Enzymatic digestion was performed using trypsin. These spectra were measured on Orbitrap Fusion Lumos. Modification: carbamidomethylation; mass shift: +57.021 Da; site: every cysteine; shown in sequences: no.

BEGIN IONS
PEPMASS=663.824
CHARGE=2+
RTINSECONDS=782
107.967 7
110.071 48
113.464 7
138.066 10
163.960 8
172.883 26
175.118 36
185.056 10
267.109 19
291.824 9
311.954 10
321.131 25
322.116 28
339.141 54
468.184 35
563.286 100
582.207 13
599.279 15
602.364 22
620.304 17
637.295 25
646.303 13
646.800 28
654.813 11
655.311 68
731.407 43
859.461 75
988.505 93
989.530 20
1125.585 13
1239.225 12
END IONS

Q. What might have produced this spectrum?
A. SNHEQEVNTLR [99%]

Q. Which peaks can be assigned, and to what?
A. 110.071 (immonium H); 175.118 (y1); 185.056 (b2-NH3); 267.109 (internal-HE); 321.131 (b3-H2O); 322.116 (b3-NH3); 339.141 (b3); 468.184 (b4); 563.286 (y9(2+)); 602.364 (y5); 620.304 (y10(2+)); 654.813 (parent-H2O(2+)); 655.311 (parent-NH3(2+)); 731.407 (y6); 859.461 (y7); 988.505 (y8); 1125.585 (y9)